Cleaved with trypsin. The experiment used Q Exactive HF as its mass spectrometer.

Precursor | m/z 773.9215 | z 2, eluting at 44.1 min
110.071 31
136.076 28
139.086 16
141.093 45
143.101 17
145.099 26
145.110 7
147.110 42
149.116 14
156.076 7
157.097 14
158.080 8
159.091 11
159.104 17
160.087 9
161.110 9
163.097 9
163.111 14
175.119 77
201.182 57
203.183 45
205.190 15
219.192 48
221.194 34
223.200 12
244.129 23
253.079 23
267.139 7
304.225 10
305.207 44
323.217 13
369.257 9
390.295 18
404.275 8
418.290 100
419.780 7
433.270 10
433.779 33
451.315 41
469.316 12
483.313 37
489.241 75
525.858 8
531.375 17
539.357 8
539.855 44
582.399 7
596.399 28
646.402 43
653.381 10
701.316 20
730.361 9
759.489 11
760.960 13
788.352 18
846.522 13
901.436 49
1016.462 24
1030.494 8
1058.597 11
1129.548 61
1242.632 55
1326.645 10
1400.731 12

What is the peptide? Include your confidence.
[+304.2054]-ILDLSPDAQDR, secure

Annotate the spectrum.
175.12: y1
489.24: y4
531.38: b2
646.40: b3
701.32: y6
759.49: b4
788.35: y7
846.52: b5
901.44: y8
1016.46: y9
1058.60: b7
1129.55: y10

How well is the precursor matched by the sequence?
The calculated m/z comes out at 773.9225, for an error of -1.4 ppm.